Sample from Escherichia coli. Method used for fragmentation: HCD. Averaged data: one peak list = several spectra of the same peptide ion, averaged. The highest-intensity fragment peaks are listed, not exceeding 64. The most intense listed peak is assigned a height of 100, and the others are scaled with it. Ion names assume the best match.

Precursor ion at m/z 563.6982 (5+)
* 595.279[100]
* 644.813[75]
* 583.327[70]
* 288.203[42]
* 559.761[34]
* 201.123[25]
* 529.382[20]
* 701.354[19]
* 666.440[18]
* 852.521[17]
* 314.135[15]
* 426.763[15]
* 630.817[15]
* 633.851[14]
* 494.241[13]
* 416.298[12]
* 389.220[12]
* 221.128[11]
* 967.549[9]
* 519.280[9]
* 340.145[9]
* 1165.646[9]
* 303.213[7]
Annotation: y2 +RK (303.213), y3 +L (416.298), y4 +L (529.382), y5 +H (666.440), y6 +W (852.521), y6²⁺ (426.763), y7 +D (967.549), y9 +PT (1165.646), y9²⁺ (583.327), y9³⁺ (389.220), y10²⁺ +T (633.851), b3 +MAH (340.145), b9²⁺ (559.761), b10²⁺ +A (595.279), b11²⁺ +V (644.813), b12²⁺ +I (701.354), int. PTD (314.135)
Leading candidate: MAHQHDRLEAVIFTPTDWHLLRK (confident, 99%)
Elemental formula: C127H196N38O33S; Backbone bonds with an ion: 13 of 22; Protein's organism: Escherichia coli; Order not fixed by the main ion series: M1-H3, Q4-E9, P15-T16, R22-K23